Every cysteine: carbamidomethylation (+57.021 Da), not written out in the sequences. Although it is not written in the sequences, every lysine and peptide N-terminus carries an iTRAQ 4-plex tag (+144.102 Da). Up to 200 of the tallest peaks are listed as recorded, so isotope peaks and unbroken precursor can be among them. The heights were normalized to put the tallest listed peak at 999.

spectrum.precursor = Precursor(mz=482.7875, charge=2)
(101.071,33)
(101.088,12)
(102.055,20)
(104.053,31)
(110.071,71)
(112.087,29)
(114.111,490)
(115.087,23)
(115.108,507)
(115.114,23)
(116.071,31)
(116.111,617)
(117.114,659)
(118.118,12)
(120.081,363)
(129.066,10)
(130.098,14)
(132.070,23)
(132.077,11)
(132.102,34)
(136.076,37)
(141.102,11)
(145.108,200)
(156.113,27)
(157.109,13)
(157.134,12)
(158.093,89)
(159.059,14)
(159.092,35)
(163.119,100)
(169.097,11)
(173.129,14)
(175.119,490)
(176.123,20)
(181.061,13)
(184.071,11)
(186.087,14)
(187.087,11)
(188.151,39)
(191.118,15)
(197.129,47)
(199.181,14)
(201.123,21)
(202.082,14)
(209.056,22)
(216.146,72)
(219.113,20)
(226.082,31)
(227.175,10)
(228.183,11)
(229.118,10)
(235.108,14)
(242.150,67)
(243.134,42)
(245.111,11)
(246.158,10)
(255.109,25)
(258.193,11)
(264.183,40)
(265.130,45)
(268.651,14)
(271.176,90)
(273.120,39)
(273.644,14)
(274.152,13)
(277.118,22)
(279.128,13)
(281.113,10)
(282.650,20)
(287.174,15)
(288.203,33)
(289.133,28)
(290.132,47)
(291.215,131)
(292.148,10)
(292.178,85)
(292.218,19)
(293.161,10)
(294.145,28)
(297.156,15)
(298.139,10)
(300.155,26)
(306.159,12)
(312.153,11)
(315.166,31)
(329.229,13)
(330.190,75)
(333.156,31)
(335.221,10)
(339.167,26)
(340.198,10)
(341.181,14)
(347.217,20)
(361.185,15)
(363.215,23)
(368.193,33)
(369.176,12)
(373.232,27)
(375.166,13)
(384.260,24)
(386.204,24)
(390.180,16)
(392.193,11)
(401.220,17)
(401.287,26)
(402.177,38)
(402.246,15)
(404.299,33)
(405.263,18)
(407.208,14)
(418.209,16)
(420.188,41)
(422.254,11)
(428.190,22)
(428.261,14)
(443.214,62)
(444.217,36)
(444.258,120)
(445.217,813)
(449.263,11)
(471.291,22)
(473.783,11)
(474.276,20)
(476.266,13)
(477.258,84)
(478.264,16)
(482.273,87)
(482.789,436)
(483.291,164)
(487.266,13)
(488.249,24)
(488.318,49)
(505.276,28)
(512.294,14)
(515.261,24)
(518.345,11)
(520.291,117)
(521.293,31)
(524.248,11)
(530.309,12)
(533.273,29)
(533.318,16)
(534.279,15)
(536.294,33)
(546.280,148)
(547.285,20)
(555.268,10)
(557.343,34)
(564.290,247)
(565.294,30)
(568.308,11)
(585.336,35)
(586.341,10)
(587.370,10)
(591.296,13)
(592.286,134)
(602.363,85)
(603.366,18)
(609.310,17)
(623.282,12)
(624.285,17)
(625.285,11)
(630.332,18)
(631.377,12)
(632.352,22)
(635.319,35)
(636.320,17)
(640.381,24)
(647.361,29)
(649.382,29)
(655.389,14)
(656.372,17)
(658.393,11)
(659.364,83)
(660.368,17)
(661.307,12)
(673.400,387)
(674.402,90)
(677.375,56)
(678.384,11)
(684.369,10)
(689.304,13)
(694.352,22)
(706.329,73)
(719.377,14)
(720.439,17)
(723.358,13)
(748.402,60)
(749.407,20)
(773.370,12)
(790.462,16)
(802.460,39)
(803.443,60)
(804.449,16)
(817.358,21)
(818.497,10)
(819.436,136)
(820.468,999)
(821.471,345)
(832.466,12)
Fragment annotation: [(112.087, "immonium R-17"), (114.111, "reporter"), (115.108, "reporter"), (115.114, "reporter"), (116.111, "reporter"), (117.114, "reporter"), (118.118, "reporter M+1"), (120.081, "immonium F"), (145.108, "whole tag"), (157.109, "y1-18"), (158.093, "y1-17"), (175.119, "y1"), (176.123, "y1 M+1"), (255.109, "int(ANS-18)"), (264.183, "a1"), (271.176, "y2-17"), (273.120, "int(ANS)"), (288.203, "y2"), (292.178, "b1"), (297.156, "int(NSL-18)"), (315.166, "int(NSL)"), (335.221, "a2"), (363.215, "b2"), (384.260, "y3-17"), (386.204, "int(ANSL)"), (401.287, "y3"), (449.263, "a3"), (471.291, "y4-17"), (473.783, "precursor-18^2"), (474.276, "precursor-17^2"), (477.258, "b3"), (478.264, "b3 M+1"), (482.789, "precursor^2"), (483.291, "precursor^2 M+1"), (488.318, "y4"), (536.294, "a4"), (546.280, "b4-18"), (547.285, "b4-18 M+1"), (564.290, "b4"), (565.294, "b4 M+1"), (585.336, "y5-17"), (586.341, "y5-17 M+1"), (602.363, "y5"), (603.366, "y5 M+1"), (649.382, "a5"), (655.389, "y6-18"), (656.372, "y6-17"), (659.364, "b5-18"), (660.368, "b5-18 M+1"), (673.400, "y6"), (674.402, "y6 M+1"), (677.375, "b5"), (678.384, "b5 M+1"), (790.462, "b6")]
Match: FANSLIR, probability 99%
Modified residues: only the fixed ones
Chemical formula: C41[13C]3H73N12[15N]O11
Monoisotopic mass: 963.5624 Da
Error: -2.0 ppm
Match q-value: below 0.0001
Organism: Mus musculus
Residues whose order the peaks leave open: none

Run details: Species: Mus musculus. Sample conditions: material: sperm; itraq mix: Cmtm4 knockout and wild type. Protease used: trypsin. Recorded on Q Exactive.